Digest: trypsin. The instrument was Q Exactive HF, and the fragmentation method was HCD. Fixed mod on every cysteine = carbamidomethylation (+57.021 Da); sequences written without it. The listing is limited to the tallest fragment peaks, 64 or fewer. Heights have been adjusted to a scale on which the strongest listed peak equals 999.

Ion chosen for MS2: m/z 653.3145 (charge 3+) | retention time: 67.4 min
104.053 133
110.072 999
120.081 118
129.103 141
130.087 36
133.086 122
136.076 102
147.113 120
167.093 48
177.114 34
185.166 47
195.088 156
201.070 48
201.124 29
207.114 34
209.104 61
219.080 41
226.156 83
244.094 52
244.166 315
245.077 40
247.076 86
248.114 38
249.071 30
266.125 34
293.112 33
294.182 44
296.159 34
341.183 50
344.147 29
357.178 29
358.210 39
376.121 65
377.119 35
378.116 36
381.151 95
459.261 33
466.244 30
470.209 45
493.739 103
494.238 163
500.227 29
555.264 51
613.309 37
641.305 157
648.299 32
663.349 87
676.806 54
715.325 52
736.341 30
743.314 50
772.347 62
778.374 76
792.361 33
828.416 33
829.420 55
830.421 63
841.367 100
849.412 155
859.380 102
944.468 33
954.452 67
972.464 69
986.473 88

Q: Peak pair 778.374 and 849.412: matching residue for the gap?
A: The two peaks differ by 71.038; this matches alanine (A), residue mass 71.037.

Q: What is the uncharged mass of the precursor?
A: Multiplying (m/z − 1.00728) by 3 gives a neutral mass of 1956.922 Da.

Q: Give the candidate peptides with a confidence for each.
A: HGADLFMSIHADGFTNPK, probability 99%

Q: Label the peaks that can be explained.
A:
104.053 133 imm M
110.072 999 imm H
120.081 118 imm F
129.103 141 y1-H2O
130.087 36 y1-NH3
133.086 122 ?
136.076 102 ?
147.113 120 y1
167.093 48 a2
177.114 34 ?
185.166 47 ?
195.088 156 b2
201.070 48 int MS-H2O
201.124 29 int SI
207.114 34 ?
209.104 61 int HA
219.080 41 int MS
226.156 83 y2-H2O
244.094 52 int GAD
244.166 315 y2
245.077 40 ?
247.076 86 ?
248.114 38 b3-H2O
249.071 30 ?
266.125 34 b3
293.112 33 ?
294.182 44 ?
296.159 34 ?
341.183 50 y3-NH3
344.147 29 ?
357.178 29 int GADL
358.210 39 y3
376.121 65 ?
377.119 35 ?
378.116 36 ?
381.151 95 b4
459.261 33 y4
466.244 30 a5
470.209 45 ?
493.739 103 y9(2+)
494.238 163 b5
500.227 29 ?
555.264 51 b10(2+)
613.309 37 a6
641.305 157 b6
648.299 32 b12(2+)
663.349 87 y6
676.806 54 b13(2+)
715.325 52 ?
736.341 30 ?
743.314 50 ?
772.347 62 b7
778.374 76 y7
792.361 33 ?
828.416 33 ?
829.420 55 ?
830.421 63 ?
841.367 100 b8-H2O
849.412 155 y8
859.380 102 b8
944.468 33 a9
954.452 67 b9-H2O
972.464 69 b9
986.473 88 y9

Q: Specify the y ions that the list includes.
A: y1, y2, y3, y4, y6, y7, y8 and y9.

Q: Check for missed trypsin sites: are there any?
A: No missed cleavages.

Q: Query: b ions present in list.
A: b2, b3, b4, b5, b6, b7, b8, b9, b10, b12 and b13.

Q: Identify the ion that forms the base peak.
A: The ion imm H gives the peak at m/z 110.072; it corresponds to the immonium ion of histidine.